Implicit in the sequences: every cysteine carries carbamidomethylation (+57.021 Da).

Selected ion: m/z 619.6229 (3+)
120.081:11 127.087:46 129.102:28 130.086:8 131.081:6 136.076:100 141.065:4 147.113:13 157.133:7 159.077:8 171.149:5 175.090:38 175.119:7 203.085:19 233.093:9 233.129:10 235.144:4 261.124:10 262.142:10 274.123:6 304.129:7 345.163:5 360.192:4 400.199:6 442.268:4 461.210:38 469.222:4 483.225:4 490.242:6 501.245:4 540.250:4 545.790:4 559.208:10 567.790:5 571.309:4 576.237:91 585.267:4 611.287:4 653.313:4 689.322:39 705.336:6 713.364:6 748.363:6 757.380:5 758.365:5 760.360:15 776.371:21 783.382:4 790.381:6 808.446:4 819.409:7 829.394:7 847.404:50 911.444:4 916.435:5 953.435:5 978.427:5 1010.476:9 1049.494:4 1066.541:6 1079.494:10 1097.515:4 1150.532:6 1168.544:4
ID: YVHTFGAAYSAIDGNRD
Confidence in the match: confident
Other possibilities: none found
PTMs: none
Share of listed intensity explained: 59%
Bonds covered: 10 of 16
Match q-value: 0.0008
Protein match: Fucose binding lectin (B5AXH0)
Location: 36-52
Organism: Dicentrarchus labrax
Specificity: one end was not made by the enzyme
Order not shown by the fragments: Y1-H3, F5-G6, G14-D17
Ions assigned:
120.08 → immonium F
131.08 → internal-SA-28
136.08 → immonium Y
141.07 → internal-SA-18
159.08 → internal-SA
235.14 → a_2
345.16 → y_6(2+)
400.20 → b_3
461.21 → y_4
501.25 → b_4
540.25 → b_10-18(2+)
559.21 → y_5-17
576.24 → y_5
689.32 → y_6
705.34 → b_6
758.37 → b_7-18
760.36 → y_7
776.37 → b_7
819.41 → a_8
829.39 → b_8-18
847.40 → b_8
1010.48 → b_9
1079.49 → b_10-18
1097.52 → b_10
1150.53 → b_11-18
1168.54 → b_11

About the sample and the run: The biological source of the sample is Dicentrarchus labrax. Experimental condition: material: blood serum. Digestion protease: trypsin. The spectra were recorded on Orbitrap Exploris 480.